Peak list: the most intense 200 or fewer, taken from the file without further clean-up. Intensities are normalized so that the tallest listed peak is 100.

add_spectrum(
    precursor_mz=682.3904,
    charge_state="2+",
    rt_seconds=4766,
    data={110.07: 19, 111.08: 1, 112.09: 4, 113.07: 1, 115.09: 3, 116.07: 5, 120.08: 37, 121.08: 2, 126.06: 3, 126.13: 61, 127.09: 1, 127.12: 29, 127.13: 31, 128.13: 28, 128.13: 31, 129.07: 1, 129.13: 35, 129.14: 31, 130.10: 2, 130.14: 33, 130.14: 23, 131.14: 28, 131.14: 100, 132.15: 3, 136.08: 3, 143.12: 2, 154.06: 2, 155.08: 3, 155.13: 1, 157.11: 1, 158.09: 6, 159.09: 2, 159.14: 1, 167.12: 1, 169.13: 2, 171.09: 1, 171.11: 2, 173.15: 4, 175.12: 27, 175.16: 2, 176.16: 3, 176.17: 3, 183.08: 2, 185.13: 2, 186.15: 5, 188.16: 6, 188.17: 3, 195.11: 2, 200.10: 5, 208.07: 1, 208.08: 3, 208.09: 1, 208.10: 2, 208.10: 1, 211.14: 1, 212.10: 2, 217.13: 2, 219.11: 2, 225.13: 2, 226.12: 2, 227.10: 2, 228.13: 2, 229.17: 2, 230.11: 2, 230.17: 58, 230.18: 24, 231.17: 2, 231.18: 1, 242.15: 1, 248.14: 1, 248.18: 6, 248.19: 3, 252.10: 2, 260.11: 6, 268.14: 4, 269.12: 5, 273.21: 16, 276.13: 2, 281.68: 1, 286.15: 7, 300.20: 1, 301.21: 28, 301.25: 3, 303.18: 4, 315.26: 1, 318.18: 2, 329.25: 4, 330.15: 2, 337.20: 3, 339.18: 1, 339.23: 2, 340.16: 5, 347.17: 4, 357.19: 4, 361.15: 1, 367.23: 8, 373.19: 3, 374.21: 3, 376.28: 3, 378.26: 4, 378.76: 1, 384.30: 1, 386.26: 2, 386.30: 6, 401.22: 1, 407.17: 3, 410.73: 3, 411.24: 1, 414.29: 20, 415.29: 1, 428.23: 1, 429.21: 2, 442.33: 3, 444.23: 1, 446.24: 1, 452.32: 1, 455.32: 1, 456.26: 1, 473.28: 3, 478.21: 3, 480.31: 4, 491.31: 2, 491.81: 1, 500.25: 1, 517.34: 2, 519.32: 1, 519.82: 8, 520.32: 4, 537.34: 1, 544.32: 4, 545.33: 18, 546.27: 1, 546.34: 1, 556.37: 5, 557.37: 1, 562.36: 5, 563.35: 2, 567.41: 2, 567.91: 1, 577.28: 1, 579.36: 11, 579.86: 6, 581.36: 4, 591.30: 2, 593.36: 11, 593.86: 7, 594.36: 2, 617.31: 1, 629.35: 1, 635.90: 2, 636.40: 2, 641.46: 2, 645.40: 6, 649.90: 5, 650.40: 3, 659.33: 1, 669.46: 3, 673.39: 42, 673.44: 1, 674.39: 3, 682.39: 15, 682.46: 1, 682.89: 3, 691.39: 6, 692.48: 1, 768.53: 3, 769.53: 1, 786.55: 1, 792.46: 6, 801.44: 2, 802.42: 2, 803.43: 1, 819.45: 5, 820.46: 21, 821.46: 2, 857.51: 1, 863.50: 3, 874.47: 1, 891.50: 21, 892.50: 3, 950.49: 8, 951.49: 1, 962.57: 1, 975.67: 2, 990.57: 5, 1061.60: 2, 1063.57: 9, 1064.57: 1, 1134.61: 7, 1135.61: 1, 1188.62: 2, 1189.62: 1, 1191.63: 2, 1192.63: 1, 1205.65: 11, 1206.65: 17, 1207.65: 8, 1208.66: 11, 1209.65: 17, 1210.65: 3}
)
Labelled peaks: 175.12: y1, 303.18: y2, 374.21: y3, 473.28: y4, 544.32: y5, 691.39: y6, 819.45: y7, 950.49: y8, 1063.57: y9, 301.21: b1, 414.29: b2, 545.33: b3, 673.39: b4, 820.46: b5, 891.50: b6, 990.57: b7, 1061.60: b8, 157.11: y1-H2O, 158.09: y1-NH3, 286.15: y2-NH3, 357.19: y3-NH3, 456.26: y4-NH3, 802.42: y7-NH3, 803.43: b5-NH3, 874.47: b6-NH3, 273.21: a1, 386.30: a2, 517.34: a3, 645.40: a4, 792.46: a5, 863.50: a6, 962.57: a7, 682.39: prec²⁺, 143.12: internal AV-CO, 171.11: internal AV, 200.10: internal AQ, 219.11: internal FA, 242.15: internal AVA, 248.14: internal QF-CO, 260.11: internal MQ, 276.13: internal QF, 318.18: internal FAV, 347.17: internal QFA, 373.19: internal LMQ, 407.17: internal MQF, 446.24: internal QFAV, 478.21: internal MQFA, 112.09: imm. R-NH3, 120.08: imm. F, 230.17: cleaved tag, 126.13: tag reporter, 127.12: tag reporter, 127.13: tag reporter, 128.13: tag reporter, 128.13: tag reporter, 129.13: tag reporter, 129.14: tag reporter, 130.14: tag reporter, 130.14: tag reporter, 131.14: tag reporter, 131.14: tag reporter, 121.08: imm. F 13C, 132.15: tag reporter 13C, 231.17: cleaved tag 13C, 415.29: b2 13C, 546.34: b3 13C, 674.39: b4 13C, 682.89: prec²⁺ 13C, 821.46: b5 13C, 892.50: b6 13C, 951.49: y8 13C, 1064.57: y9 13C
Candidates:
1. (+229.16)-ALMQFAVAQR [0.99]
Chemical formula: C58[13C]4H103N16[15N]O15S
Monoisotopic mass: 1362.7645 Da
Precursor error: +1.3 ppm
Matched intensity: 69%
Cleavages seen: 9 of 9
From protein: E3 ubiquitin-protein ligase UBR1 (UBR1, Q8IWV7)
Species: Homo sapiens
Neutral mass: 1362.766 Da
Order not shown by the fragments: none

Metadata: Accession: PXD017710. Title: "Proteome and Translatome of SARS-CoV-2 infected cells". The sample derives from Homo sapiens. Recorded for this sample: run type: fraction series; material: cells; fraction: 8. Proteolytic enzyme: trypsin. Fragmentation: HCD; instrument: Q Exactive HF.